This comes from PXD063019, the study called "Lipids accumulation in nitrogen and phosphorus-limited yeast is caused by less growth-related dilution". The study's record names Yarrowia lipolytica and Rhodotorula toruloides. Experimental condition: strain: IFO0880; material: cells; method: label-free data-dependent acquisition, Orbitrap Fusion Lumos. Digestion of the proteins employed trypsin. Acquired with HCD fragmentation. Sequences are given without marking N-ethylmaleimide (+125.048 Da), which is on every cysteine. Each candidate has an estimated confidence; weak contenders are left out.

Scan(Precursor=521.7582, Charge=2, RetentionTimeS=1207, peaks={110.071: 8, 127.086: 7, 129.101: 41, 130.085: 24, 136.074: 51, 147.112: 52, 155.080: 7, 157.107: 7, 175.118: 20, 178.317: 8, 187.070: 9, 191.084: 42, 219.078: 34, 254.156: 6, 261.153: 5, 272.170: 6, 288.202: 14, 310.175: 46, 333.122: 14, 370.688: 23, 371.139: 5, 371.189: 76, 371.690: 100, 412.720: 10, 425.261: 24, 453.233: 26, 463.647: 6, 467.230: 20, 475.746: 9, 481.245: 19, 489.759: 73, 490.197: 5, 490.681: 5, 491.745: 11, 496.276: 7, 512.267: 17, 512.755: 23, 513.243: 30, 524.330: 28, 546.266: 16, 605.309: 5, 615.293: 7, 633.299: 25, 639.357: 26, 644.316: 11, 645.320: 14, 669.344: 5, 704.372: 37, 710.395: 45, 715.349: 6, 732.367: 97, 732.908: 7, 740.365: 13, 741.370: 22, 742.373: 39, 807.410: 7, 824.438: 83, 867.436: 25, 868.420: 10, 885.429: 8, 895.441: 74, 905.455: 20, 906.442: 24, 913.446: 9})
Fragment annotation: y1 +R at 175.118, y2 +I at 288.202, y3 +H at 425.261, y4 +V at 524.330, y5 +D at 639.357, y6 +A at 710.395, y7 +N at 824.438, y7^2+ at 412.720, b2 +M(+15.99)A at 219.078, b3 +N at 333.122, y1-H2O at 157.107, y4-NH3^2+ at 254.156, y7-NH3 at 807.410, b2-CH4SO at 155.080, a2 at 191.084, precursor-CH4SO^2+ at 489.759, precursor-H2O^2+ at 512.755, precursor-NH3^2+ at 513.243, Imm-H at 110.071
Candidates: {"M(+15.99)ANADVHIR": "firm"}
PTMs: oxidation on M1 | Theoretical neutral mass: 1041.5026 Da | Precursor mass error: -0.7 ppm | Measured neutral mass: 1041.502 Da